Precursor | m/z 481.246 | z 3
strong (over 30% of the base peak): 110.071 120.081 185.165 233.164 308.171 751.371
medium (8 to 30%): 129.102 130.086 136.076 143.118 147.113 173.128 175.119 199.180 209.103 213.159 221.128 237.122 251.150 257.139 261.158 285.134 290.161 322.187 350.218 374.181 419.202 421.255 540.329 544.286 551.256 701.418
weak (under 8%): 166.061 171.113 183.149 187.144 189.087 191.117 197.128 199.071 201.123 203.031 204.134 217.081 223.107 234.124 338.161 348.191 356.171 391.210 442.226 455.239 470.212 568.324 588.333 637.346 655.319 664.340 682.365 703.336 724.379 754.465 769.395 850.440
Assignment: VLHAFNSEGIHFA
Assignment confidence: 99%
PTMs: none
Molecular formula: C67H96N18O18
Calculated monoisotopic mass: 1440.7150 Da
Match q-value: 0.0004
Protein match: rRNA adenine N(6)-methyltransferase (LOC118279284, A0A2H1V834)
Protein positions: 294-306
Species: Spodoptera frugiperda
Neutral mass: 1440.716 Da
Residues whose order the peaks leave open: V1-L2, G9-I10, F12-A13
Assignments:
y2 237.122
y3 374.181
y5 544.286
b2 213.159
b3 350.218
b4 421.255
b5 568.324
b6 682.365
b7 769.395
y3-H2O 356.171
y6-H2O 655.319
a2 185.165
a5 540.329
internal GIH 308.171
internal LHA 322.187
internal GIHF 455.239
internal HAFN 470.212
imm. H 110.071
imm. F 120.081

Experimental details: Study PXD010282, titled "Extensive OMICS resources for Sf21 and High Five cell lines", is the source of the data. Species listed for the study: Spodoptera frugiperda and Trichoplusia ni. Conditions of this sample: strain: Sf21; material: cells; extract: tryptic peptides, high pH reversed-phase prefractionated; method: MaxQuant Andromeda peak list, HCD FTMS. Protease for the digest: trypsin. Where isotope peaks gave a fragment's charge, it was converted to its singly charged m/z.